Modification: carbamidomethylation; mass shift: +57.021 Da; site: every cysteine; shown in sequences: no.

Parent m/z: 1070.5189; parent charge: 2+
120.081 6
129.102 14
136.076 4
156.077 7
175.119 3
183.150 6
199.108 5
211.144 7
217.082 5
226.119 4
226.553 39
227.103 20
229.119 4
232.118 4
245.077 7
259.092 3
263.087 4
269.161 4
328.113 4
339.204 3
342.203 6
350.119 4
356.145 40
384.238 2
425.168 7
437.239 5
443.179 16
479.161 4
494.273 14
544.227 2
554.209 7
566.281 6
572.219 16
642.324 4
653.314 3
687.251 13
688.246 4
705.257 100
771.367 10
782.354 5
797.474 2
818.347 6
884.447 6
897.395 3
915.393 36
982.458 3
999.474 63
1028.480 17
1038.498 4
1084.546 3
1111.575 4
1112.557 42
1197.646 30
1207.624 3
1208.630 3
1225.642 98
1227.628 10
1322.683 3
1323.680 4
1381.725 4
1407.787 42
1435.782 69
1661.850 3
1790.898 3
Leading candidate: RVQEEEIDILPLPEESED [0.99]
Modified residues: none | Chemical formula: C91H146N22O37 | Calculated monoisotopic mass: 2139.0219 Da | Bonds covered: 12 of 17 | Species: Fervidobacterium pennivorans | Measured neutral mass: 2139.023 Da | Order not fixed by the main ion series: R1-Q3, P13-E14, E17-D18
Fragment assignments:
263.09,y2+
350.12,y3+
479.16,y4+
705.26,y6+
818.35,y7+
915.39,y8+
1028.48,y9+
384.24,b3+
642.32,b5+
771.37,b6+
884.45,b7+
999.47,b8+
1112.56,b9+
1225.64,b10+
1322.68,b11+
1435.78,b12+
1790.90,b15+
245.08,y2-H2O+
687.25,y6-H2O+
897.40,y8-H2O+
982.46,b8-NH3+
1207.62,b10-H2O+
1208.63,b10-NH3+
1197.65,a10+
1407.79,a12+
183.15,internal-LP-CO
199.11,internal-PE-CO
211.14,internal-LP
217.08,internal-ES
227.10,internal-PE
229.12,internal-ID
259.09,internal-EE
342.20,internal-IDI
356.15,internal-PEE
437.24,internal-PLPE
443.18,internal-PEES
566.28,internal-PLPEE
572.22,internal-PEESE
653.31,internal-PLPEES
1323.68,b11+ isotope

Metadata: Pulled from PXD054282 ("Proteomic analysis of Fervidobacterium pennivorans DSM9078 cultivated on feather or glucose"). Species of origin: Fervidobacterium pennivorans DSM 9078. Recorded for this sample: strain: DSM 9078; genome: CP003260. The digest was prepared with trypsin. The measurements were made on Orbitrap Exploris 480.